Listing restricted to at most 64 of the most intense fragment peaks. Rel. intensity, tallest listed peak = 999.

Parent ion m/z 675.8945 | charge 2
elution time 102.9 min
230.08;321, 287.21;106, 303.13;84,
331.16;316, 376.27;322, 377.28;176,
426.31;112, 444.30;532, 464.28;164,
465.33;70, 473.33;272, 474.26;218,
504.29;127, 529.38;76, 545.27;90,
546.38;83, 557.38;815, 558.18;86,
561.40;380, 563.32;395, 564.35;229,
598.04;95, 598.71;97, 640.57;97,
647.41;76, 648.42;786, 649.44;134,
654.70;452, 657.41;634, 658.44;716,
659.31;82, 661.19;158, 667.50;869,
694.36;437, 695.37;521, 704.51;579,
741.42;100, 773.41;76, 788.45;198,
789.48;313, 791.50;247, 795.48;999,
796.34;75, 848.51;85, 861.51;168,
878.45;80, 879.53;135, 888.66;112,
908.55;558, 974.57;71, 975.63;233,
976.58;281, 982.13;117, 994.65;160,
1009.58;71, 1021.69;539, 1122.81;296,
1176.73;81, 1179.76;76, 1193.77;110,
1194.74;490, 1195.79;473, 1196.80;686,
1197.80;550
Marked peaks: [(376.27, "y1"), (444.30, "y6^2"), (464.28, "b2"), (465.33, "b2 13C"), (473.33, "y2"), (545.27, "b3-18"), (563.32, "b3"), (657.41, "y4"), (694.36, "b4"), (773.41, "b5-18"), (788.45, "y5"), (791.50, "b5"), (878.45, "b6"), (974.57, "y7"), (975.63, "b7")]
Proposed peptides:
1) (tmt)-FSVMPSPK(tmt) (prob. 99%)
Modified residues: a TMT 6/10/11-plex tag on the N-terminus and a TMT 6/10/11-plex tag on K8
Mass error: -2.8 ppm
Intensity explained: 21%
Neutral mass: 1349.774 Da
Specificity: one end was not made by the enzyme
Residues whose order the peaks leave open: none

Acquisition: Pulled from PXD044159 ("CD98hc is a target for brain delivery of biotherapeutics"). Biological source: Homo sapiens. Proteins were digested with trypsin. Data were collected with CID fragmentation on Orbitrap Fusion. MS2 resolution: low (0.5 m/z tolerance).